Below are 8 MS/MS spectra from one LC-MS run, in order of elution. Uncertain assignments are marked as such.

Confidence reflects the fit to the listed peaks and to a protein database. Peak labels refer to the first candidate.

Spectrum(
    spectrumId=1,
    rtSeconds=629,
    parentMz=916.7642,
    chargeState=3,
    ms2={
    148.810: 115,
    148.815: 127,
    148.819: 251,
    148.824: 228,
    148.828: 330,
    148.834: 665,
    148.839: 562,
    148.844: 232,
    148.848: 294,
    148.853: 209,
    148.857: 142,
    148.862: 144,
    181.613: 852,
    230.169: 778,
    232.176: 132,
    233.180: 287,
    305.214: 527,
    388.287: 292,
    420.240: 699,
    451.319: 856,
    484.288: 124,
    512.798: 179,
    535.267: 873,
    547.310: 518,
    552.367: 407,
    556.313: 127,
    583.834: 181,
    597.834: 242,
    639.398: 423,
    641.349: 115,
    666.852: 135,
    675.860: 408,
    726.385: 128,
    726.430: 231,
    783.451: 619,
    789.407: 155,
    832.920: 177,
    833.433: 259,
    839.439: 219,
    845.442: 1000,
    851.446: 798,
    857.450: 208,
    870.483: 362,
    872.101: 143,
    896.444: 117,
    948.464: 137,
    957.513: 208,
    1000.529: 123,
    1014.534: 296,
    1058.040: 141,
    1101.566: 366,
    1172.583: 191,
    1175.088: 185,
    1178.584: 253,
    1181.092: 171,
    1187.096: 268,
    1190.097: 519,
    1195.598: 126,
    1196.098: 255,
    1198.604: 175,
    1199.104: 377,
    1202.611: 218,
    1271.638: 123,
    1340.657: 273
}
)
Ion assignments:
* 451.319 = y1 +K(tmtpro)
* 552.367 = y2 +T
* 639.398 = y3 +S
* 726.430 = y4 +S
* 783.451 = y5 +G
* 870.483 = y6 +S
* 957.513 = y7 +S
* 1014.534 = y8 +G
* 1101.566 = y9 +S
* 1202.611 = y10 +T
* 420.240 = b1 +(tmtpro)-D
* 535.267 = b2 +D
* 484.288 = b3^2 +K(tmtpro)
* 512.798 = b4^2 +G
* 1271.638 = y11-98
* 547.310 = b5-98^2
* 597.834 = b6-98^2
* 641.349 = b7-98^2
* 305.214 = whole tag
Leading candidate: (tmtpro)-DDK(tmtpro)GS(ph)TSS(ph)TSGSSGSSTK(tmtpro)
Chance of being right: 0.60
Lower-ranked matches: (tmtpro)-DDK(tmtpro)GST(ph)SS(ph)TSGSSGSSTK(tmtpro), probability 0.15; (tmtpro)-DDK(tmtpro)GS(ph)TSST(ph)SGSSGSSTK(tmtpro), probability 0.05; another sequence or form, probability 0.20
Too few site-determining ions to place the modification firmly.

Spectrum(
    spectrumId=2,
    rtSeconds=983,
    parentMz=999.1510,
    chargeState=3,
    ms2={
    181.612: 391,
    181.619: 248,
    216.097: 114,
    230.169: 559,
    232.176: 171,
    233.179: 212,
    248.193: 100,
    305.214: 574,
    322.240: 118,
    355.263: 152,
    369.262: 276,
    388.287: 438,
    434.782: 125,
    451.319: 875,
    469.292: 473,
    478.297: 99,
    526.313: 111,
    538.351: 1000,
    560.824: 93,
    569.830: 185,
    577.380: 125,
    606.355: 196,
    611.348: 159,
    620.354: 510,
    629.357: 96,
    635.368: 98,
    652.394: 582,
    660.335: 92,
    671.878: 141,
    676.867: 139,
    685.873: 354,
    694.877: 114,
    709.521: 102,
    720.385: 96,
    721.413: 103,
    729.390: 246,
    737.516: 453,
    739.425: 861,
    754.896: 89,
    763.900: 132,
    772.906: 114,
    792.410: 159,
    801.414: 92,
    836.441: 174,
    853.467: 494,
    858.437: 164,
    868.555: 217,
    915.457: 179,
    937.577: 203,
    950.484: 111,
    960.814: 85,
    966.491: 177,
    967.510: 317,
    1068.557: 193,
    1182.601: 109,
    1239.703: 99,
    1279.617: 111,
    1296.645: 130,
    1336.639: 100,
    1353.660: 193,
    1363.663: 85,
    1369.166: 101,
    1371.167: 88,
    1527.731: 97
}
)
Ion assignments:
* 451.319 = y1 +K(tmtpro)
* 538.351 = y2 +S
* 652.394 = y3 +N
* 739.425 = y4 +S
* 853.467 = y5 +N
* 967.510 = y6 +N
* 1068.557 = y7 +T
* 1182.601 = y8 +N
* 1296.645 = y10 +GG
* 1353.660 = y11 +G
* 1527.731 = y13 +SS
* 737.516 = b1 +(tmtpro)-K(tmtpro)
* 369.262 = b1^2
* 868.555 = b2 +M
* 434.782 = b2^2
* 635.368 = y3-17
* 721.413 = y4-18
* 836.441 = y5-17
* 950.484 = y6-17
* 1279.617 = y10-17
* 1336.639 = y11-17
* 937.577 = b3-98
* 469.292 = b3-98^2
* 526.313 = b5-98^2
* 569.830 = b6-98^2
* 1239.703 = b7-98
* 620.354 = b7-98^2
* 660.335 = b7-18^2
* 685.873 = b8-98^2
* 729.390 = b9-98^2
* 772.906 = b10-98^2
* 801.414 = b11-98^2
* 858.437 = b13-98^2
* 915.457 = b14-98^2
* 709.521 = a1
* 966.491 = prec-98^3
* 216.097 = NT internal
* 305.214 = whole tag
Leading candidate: (tmtpro)-K(tmtpro)MS(ph)GGSTMSSGGGNTNNSNSK(tmtpro)
Chance of being right: 0.85
Lower-ranked matches: (tmtpro)-K(tmtpro)MSGGS(ph)TMSSGGGNTNNSNSK(tmtpro), probability 0.15
Too few site-determining ions to place the modification firmly.
Protein match: LIM domain-binding protein 1 (LDB1, Q86U70)
Taxon: Homo sapiens

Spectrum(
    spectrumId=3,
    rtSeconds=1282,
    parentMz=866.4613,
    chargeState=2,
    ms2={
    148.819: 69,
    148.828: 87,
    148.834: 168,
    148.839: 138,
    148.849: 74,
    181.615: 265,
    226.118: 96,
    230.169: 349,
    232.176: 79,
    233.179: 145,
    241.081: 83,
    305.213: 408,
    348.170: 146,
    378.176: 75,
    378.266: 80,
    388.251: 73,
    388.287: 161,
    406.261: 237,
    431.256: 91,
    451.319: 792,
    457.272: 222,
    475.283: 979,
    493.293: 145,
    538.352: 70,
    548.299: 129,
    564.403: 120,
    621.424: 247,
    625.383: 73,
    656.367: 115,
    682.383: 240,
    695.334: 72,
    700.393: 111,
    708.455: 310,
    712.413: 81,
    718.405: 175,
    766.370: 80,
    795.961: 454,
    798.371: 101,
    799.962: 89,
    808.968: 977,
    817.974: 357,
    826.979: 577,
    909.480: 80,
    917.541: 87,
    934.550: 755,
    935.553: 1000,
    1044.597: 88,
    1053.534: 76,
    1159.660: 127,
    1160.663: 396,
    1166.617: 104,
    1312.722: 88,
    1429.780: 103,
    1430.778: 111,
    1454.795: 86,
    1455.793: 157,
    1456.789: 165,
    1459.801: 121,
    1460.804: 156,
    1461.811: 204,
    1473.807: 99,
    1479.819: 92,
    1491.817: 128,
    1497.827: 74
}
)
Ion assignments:
* 451.319 = y1 +K(tmtpro)
* 564.403 = y2 +I
* 621.424 = y3 +G
* 708.455 = y4 +S
* 934.550 = y6 +PE
* 1159.660 = y8 +PQ
* 406.261 = b1 +(tmtpro)-T
* 798.371 = b4 +S(ph)PQ
* 1044.597 = y7-18
* 475.283 = b2-98
* 700.393 = b4-98
* 378.266 = a1
* 305.213 = whole tag
Leading candidate: (tmtpro)-TS(ph)PQPESGIK(tmtpro)
Chance of being right: 0.99
Lower-ranked matches: nothing close
Protein match: RILP-like protein 1 (RILPL1, Q5EBL4)
Taxon: Homo sapiens

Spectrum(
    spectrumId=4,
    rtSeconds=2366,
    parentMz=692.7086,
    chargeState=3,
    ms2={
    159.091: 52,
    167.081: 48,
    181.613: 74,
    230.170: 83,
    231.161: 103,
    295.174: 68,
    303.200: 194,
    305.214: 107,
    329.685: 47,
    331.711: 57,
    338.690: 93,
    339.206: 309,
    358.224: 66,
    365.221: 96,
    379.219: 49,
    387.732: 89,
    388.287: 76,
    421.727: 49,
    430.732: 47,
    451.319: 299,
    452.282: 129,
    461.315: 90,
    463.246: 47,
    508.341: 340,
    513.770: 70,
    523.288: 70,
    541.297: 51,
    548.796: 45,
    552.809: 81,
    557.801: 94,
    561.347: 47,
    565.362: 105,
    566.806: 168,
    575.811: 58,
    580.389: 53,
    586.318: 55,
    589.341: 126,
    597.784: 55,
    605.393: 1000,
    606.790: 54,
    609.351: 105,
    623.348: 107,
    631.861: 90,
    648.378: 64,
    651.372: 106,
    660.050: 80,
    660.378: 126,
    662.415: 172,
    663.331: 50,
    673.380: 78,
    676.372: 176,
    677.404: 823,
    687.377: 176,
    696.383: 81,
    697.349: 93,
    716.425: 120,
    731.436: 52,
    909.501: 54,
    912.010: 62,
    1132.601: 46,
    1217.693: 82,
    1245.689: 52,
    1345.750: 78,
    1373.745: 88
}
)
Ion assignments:
* 451.319 = y1 +K(tmtpro)
* 508.341 = y2 +G
* 605.393 = y3 +P
* 303.200 = y3^2
* 651.372 = y10^2
* 461.315 = b1 +(tmtpro)-R
* 231.161 = b1^2
* 716.425 = y4-17
* 677.404 = b3-98
* 339.206 = b3-98^2
* 387.732 = b4-98^2
* 523.288 = b7-98^2
* 1132.601 = b8-98
* 566.806 = b8-98^2
* 606.790 = b8-18^2
* 1245.689 = b9-98
* 623.348 = b9-98^2
* 663.331 = b9-18^2
* 1373.745 = b10-98
* 687.377 = b10-98^2
* 580.389 = a2
* 660.050 = prec-98^3
* 305.214 = whole tag
* 660.378 = prec-98^3 isotope
Leading candidate: (tmtpro)-RFS(ph)PPSSSLQPGK(tmtpro)
Chance of being right: 0.99
Lower-ranked matches: nothing close
Protein match: Runt-related transcription factor 2 (RUNX2, Q13950)
Taxon: Homo sapiens

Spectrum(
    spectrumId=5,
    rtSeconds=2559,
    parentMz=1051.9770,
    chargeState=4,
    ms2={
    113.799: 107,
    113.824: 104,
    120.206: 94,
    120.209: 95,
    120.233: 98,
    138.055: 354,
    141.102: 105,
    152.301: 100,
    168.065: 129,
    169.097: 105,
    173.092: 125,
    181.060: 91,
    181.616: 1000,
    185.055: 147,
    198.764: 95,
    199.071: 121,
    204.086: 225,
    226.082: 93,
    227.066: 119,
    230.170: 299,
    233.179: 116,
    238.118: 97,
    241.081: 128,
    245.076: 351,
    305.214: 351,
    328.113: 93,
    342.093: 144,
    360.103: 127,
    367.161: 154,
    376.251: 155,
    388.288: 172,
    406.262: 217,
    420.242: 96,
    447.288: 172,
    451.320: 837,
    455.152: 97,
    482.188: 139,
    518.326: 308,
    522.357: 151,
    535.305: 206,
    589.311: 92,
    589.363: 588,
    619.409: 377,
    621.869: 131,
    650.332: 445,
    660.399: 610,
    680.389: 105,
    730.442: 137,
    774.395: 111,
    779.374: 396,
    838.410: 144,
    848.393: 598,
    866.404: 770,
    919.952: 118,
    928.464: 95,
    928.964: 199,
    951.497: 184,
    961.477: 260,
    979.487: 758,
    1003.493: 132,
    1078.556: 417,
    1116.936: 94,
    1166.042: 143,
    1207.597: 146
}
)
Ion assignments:
* 451.320 = y1 +K(tmtpro)
* 680.389 = y3 +ND
* 406.262 = b1 +(tmtpro)-T
* 535.305 = b2 +E
* 650.332 = b3 +D
* 779.374 = b4 +E
* 866.404 = b5 +S
* 979.487 = b6 +L
* 1078.556 = b7 +V
* 1207.597 = b8 +E
* 928.464 = y11-98^2
* 848.393 = b5-18
* 961.477 = b6-18
* 838.410 = a5
* 951.497 = a6
* 342.093 = EDD-18 internal
* 360.103 = EDD internal
* 305.214 = whole tag
* 928.964 = y11-98^2 isotope
Leading candidate: (tmtpro)-TEDESLVENNDNIDETEGS(ph)EEDDK(tmtpro)ENDK(tmtpro)
Chance of being right: 0.80
Lower-ranked matches: (tmtpro)-TEDESLVENNDNIDET(ph)EGSEEDDK(tmtpro)ENDK(tmtpro), probability 0.10
Too few site-determining ions to place the modification firmly.
Protein match: Isoform 2 of Nuclear autoantigenic sperm protein (NASP, P49321-2)
Taxon: Homo sapiens

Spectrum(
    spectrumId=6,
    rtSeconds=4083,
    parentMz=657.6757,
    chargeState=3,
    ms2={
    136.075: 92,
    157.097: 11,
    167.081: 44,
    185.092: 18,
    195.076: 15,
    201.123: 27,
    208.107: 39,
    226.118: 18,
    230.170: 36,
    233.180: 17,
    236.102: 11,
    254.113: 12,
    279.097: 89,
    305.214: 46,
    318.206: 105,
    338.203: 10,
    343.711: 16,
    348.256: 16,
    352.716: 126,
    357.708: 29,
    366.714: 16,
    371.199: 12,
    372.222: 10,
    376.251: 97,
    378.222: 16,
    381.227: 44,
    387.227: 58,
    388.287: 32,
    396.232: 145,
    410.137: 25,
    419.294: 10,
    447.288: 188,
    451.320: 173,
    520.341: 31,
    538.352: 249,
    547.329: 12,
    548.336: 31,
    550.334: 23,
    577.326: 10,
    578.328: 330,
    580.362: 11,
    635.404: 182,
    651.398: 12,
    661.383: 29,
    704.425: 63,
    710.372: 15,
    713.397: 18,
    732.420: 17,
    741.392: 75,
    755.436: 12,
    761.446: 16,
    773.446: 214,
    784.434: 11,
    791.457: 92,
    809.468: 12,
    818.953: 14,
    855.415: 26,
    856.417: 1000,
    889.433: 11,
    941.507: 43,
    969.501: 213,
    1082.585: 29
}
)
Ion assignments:
* 451.320 = y1 +K(tmtpro)
* 538.352 = y2 +S
* 635.404 = y3 +P
* 318.206 = y3^2
* 889.433 = y5 +SS(ph)
* 376.251 = b1 +(tmtpro)-A
* 447.288 = b2 +A
* 578.328 = b3 +M
* 741.392 = b4 +Y
* 856.417 = b5 +D
* 969.501 = b6 +I
* 1082.585 = b7 +I
* 520.341 = y2-18
* 704.425 = y4-98
* 352.716 = y4-98^2
* 791.457 = y5-98
* 396.232 = y5-98^2
* 348.256 = a1
* 419.294 = a2
* 550.334 = a3
* 713.397 = a4
* 941.507 = a6
* 157.097 = PS-28 internal
* 167.081 = PS-18 internal
* 185.092 = PS internal
* 201.123 = IS internal
* 279.097 = YD internal
* 410.137 = MYD internal
* 136.075 = imm. Y
* 305.214 = whole tag
Leading candidate: (tmtpro)-AAMYDIISS(ph)PSK(tmtpro)
Chance of being right: 0.98
Lower-ranked matches: nothing close
Protein match: Nipped-B-like protein (NIPBL, Q6KC79)
Taxon: Homo sapiens

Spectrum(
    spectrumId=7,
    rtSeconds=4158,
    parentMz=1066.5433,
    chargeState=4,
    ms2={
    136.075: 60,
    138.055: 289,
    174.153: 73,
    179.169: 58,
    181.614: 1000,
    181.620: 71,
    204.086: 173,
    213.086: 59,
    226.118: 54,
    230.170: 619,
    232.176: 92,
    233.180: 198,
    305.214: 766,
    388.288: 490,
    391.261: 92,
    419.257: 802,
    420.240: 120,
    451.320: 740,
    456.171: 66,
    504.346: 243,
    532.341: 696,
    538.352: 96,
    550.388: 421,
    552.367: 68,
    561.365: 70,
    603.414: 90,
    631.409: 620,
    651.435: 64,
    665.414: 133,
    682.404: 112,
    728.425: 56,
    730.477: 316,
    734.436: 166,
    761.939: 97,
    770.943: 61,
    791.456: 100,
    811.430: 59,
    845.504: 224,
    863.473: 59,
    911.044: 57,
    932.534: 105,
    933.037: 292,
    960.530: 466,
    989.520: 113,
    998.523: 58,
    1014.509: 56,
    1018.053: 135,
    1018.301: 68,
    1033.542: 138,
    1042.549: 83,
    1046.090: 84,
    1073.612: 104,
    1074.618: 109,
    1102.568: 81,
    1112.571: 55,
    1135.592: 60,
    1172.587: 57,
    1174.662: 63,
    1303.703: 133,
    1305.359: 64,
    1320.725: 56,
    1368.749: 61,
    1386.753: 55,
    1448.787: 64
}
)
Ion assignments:
* 451.320 = y1 +K(tmtpro)
* 550.388 = y2 +V
* 665.414 = y3 +D
* 419.257 = b1 +(tmtpro)-N
* 532.341 = b2 +I
* 631.409 = b3 +V
* 730.477 = b4 +V
* 845.504 = b5 +D
* 960.530 = b6 +D
* 1073.612 = b7 +I
* 1174.662 = b8 +T
* 1303.703 = b9 +E
* 932.534 = b11^2 +QK(tmtpro)
* 734.436 = y4-98
* 863.473 = y5-98
* 391.261 = a1
* 504.346 = a2
* 603.414 = a3
* 226.118 = PQ internal
* 456.171 = PQDD internal
* 561.365 = QK(tmtpro) internal
* 791.456 = TEQK(tmtpro) internal
* 305.214 = whole tag
* 1074.618 = b7 isotope
Leading candidate: (tmtpro)-NIVVDDITEQK(tmtpro)PEPQDDGK(tmtpro)S(ph)TES(ph)DVK(tmtpro)
Chance of being right: 0.60
Lower-ranked matches: (tmtpro)-NIVVDDITEQK(tmtpro)PEPQDDGK(tmtpro)ST(ph)ES(ph)DVK(tmtpro), probability 0.35
Too few site-determining ions to place the modification firmly.
Protein match: Ribosomal biogenesis protein LAS1L (LAS1L, Q9Y4W2)
Taxon: Homo sapiens

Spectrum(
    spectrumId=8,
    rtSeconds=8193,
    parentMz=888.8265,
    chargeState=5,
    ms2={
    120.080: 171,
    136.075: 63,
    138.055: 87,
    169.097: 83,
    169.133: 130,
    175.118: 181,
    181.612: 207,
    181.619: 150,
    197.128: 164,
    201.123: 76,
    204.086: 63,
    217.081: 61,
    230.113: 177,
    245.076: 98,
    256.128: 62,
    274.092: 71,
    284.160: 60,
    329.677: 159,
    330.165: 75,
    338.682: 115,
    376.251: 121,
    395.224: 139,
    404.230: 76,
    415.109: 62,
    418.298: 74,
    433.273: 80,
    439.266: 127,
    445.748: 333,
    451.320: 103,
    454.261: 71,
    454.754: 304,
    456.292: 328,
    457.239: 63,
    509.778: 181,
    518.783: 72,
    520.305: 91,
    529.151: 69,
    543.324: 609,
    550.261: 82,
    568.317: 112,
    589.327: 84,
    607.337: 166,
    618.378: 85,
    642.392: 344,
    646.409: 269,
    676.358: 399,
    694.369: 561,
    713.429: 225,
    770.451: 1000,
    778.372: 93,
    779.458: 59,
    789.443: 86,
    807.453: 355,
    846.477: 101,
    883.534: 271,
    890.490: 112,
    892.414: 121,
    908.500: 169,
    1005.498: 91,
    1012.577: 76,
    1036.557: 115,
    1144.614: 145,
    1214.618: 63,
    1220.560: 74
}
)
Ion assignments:
* 175.118 = y1 +R
* 456.292 = y4 +PAL
* 543.324 = y5 +S
* 642.392 = y6 +V
* 713.429 = y7 +A
* 770.451 = y8 +G
* 883.534 = y9 +L
* 1012.577 = y10 +E
* 376.251 = b1 +(tmtpro)-A
* 433.273 = b2 +G
* 520.305 = b3 +S
* 607.337 = b4 +S
* 694.369 = b5 +S
* 807.453 = b6 +L
* 908.500 = b7 +T
* 1036.557 = b8 +Q
* 439.266 = y4-17
* 589.327 = b4-18
* 676.358 = b5-18
* 789.443 = b6-18
* 890.490 = b7-18
* 779.458 = a6
* 169.097 = AP internal
* 201.123 = SL internal
* 217.081 = DE-28 internal
* 230.113 = TQ internal
* 245.076 = DE internal
* 256.128 = APS internal
* 284.160 = VSP internal
* 550.261 = PSLHD internal
* 120.080 = imm. F
Leading candidate: (tmtpro)-AGSSSLTQVT(ph)DLAPSLHDLDNIFDNSDDDELGAVSPALR
Chance of being right: 0.50
Lower-ranked matches: (tmtpro)-AGSSSLTQVTDLAPS(ph)LHDLDNIFDNSDDDELGAVSPALR, probability 0.20; (tmtpro)-AGSSSLTQVTDLAPSLHDLDNIFDNS(ph)DDDELGAVSPALR, probability 0.20
Too few site-determining ions to place the modification firmly.
Protein match: Mediator of RNA polymerase II transcription subunit 13-like (MED13L, Q71F56)
Taxon: Homo sapiens

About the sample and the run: Biological source: Homo sapiens. Experimental condition: strain: RPE1; material: cells; tmt mix: wild type and Cdh1 mutant, barasertib and untreated. Protease used: trypsin. Fragmentation: HCD; instrument: Orbitrap Eclipse.